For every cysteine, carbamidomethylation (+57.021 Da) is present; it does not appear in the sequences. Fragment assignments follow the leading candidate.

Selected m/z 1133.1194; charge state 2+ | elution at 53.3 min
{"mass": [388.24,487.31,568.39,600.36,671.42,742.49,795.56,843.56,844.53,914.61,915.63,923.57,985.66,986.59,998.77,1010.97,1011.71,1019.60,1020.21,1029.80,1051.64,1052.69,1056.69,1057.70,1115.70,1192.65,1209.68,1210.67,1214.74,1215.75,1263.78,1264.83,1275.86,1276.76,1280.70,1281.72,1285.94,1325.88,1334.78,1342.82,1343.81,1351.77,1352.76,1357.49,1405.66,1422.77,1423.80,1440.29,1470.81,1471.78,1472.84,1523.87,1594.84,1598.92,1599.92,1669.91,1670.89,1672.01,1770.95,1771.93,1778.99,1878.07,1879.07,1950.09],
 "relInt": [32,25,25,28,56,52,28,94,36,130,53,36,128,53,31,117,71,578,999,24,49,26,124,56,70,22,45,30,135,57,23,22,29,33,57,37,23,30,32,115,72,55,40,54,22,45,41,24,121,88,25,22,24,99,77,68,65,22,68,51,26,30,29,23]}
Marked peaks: 388.24 (y4), 487.31 (y5 +V), 600.36 (y6 +L), 671.42 (y7 +A), 742.49 (y8 +A), 843.56 (y9 +T), 914.61 (y10 +A), 985.66 (y11 +A), 1056.69 (y12 +A), 1214.74 (y14 +SA), 1342.82 (y15 +Q), 1470.81 (y16 +Q), 1598.92 (y17 +Q), 1669.91 (y18 +A), 1770.95 (y19 +T), 1019.60 (y22++ +PGL), 795.56 (b8), 923.57 (b9 +Q), 1051.64 (b10 +Q), 1209.68 (b12 +SA), 1280.70 (b13 +A), 1351.77 (b14 +A), 1422.77 (b15 +A), 1523.87 (b16 +T), 1594.84 (b17 +A), 1778.99 (b19 +AL), 1878.07 (b20 +V), 1192.65 (b12-NH3), 1263.78 (b13-NH3), 1334.78 (b14-NH3), 568.39 (a6), 844.53 (y9 isotope), 915.63 (y10 isotope), 986.59 (y11 isotope), 1052.69 (b10 isotope), 1057.70 (y12 isotope), 1210.67 (b12 isotope), 1215.75 (y14 isotope), 1264.83 (b13-NH3 isotope), 1281.72 (b13 isotope), 1343.81 (y15 isotope), 1352.76 (b14 isotope), 1423.80 (b15 isotope), 1471.78 (y16 isotope), 1599.92 (y17 isotope), 1670.89 (y18 isotope), 1771.93 (y19 isotope), 1879.07 (b20 isotope)
Assignment: LNPGLTAQQQSAAAATAALVAAAR (prob. 99%)
Modified residues: none | Formula: C96H165N31O32 | Calculated monoisotopic mass: 2264.2237 Da | Explained intensity: 67% | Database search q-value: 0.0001 | Source protein: Uncharacterized protein (CHLRE_09g387949v5, A8J135) | Organism: Chlamydomonas reinhardtii | Residues whose order the peaks leave open: L1-N2, P3-L5, S11-A12, A21-R24

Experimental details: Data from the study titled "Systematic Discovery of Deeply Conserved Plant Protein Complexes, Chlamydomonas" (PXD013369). The sample material stems from Chlamydomonas reinhardtii. Proteins were cut into peptides with trypsin. Fragmentation technique: CID. Fragment tolerance: 0.5 m/z.